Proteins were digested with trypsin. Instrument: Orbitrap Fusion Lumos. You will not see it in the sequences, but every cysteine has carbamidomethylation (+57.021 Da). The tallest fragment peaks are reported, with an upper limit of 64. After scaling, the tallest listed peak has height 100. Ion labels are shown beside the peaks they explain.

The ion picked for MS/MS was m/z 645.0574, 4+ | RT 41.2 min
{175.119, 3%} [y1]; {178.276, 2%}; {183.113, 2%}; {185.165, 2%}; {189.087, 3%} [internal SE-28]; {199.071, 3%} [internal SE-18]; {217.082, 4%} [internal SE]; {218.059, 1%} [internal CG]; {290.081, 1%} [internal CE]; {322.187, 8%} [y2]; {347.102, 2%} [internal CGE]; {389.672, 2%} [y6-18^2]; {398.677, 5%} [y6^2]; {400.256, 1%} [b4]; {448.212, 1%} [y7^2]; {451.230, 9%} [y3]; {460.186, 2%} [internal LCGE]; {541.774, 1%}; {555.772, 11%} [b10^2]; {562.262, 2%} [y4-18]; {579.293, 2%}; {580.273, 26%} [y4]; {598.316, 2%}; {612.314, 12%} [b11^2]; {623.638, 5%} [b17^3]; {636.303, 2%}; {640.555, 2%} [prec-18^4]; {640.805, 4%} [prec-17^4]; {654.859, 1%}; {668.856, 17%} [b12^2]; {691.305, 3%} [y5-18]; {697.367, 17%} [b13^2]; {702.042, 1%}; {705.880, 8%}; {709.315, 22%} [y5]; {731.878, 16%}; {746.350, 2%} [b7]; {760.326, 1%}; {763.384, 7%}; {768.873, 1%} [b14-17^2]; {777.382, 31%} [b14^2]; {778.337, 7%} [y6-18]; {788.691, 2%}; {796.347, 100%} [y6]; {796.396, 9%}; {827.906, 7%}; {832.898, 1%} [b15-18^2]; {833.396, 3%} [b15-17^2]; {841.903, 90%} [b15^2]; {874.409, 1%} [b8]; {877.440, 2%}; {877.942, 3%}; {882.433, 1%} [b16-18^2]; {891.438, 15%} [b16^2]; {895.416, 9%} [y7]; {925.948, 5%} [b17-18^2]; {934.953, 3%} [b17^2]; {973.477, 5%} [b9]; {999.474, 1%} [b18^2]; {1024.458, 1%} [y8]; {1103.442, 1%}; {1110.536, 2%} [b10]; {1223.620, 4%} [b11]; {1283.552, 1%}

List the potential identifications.
1. KSALCGEQVHILGCEVSEEEFR	0.99

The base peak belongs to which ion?
m/z 796.347 is y6: the last 6 residues (SEEEFR), charge 1+.

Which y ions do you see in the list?
y1, y2, y3, y4, y5, y6, y7 and y8.